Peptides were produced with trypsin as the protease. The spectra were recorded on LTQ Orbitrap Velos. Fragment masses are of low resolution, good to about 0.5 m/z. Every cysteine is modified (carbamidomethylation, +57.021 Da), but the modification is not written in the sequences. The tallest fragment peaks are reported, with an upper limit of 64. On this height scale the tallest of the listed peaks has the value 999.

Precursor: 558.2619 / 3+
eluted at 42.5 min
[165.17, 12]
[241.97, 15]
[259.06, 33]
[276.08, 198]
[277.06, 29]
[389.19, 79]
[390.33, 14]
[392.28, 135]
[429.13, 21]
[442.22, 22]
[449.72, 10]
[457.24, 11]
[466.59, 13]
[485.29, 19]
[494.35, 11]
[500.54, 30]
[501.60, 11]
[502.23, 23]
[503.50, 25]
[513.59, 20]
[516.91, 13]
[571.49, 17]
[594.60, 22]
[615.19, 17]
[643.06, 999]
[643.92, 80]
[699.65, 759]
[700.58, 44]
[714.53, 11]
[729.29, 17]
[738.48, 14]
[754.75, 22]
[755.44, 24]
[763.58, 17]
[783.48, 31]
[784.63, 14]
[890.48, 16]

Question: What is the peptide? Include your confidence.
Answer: FQLPCEDPDNPGKR
Estimated confidence: 99%
Could also be: nothing close

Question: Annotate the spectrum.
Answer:
783.48  y7
392.28  y7^2+
594.60  y10^2+
643.06  y11^2+
429.13  y11^3+
699.65  y12^2+
276.08  b2
389.19  b3
259.06  b2-NH3
390.33  b3 isotope
784.63  y7 isotope

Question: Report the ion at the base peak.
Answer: The annotation at m/z 643.06 is y11^2+, which stands for the last 11 residues (PCEDPDNPGKR), charge 2+.

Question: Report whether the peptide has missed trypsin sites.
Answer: 1: after K13.

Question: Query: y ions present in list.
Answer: y7, y10, y11 and y12.